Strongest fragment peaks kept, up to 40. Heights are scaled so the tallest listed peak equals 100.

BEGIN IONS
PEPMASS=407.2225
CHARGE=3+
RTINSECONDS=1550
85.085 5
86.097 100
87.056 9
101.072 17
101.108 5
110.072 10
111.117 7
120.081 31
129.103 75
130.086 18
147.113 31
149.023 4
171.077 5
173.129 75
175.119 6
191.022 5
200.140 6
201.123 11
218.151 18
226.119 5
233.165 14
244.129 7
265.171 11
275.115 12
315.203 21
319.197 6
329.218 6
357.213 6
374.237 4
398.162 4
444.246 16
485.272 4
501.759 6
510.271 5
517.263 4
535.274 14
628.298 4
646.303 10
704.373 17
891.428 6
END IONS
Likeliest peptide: SLKDLQESTAK (confidence 0.99)
Mods: none | Formula: C51H90N14O20 | Precursor mass error: +0.1 ppm | Cleavages seen: 7 of 10 | Stretches of unproven order: S1-L2, L5-Q6, E7-S8
Marked peaks: 86.097 (immonium L/I); 101.072 (immonium Q); 101.108 (immonium K); 129.103 (y(1)-H2O); 130.086 (y(1)-NH3); 147.113 (y(1)); 173.129 (a(2)); 200.140 (y(2)-H2O); 201.123 (b(2)); 218.151 (y(2)); 244.129 (internal-KD); 319.197 (y(3)); 329.218 (b(3)); 357.213 (internal-LKD); 444.246 (b(4)); 485.272 (internal-KDLQ); 501.759 (b(9)++); 510.271 (y(9)++); 517.263 (y(5)-H2O); 535.274 (y(5)); 646.303 (y(6)-NH3)

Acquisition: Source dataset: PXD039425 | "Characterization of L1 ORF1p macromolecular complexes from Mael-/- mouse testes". This sample is of Mus musculus origin. Conditions of this sample: strain: C57BL/6; material: testis extract; genotype: Mael knockout; time: 3 months of age; treatment: anti-ORF1p immunoprecipitation; rnase treatment: none. Enzyme: trypsin. The peptide ions were fragmented by HCD; the mass spectrometer was Q Exactive.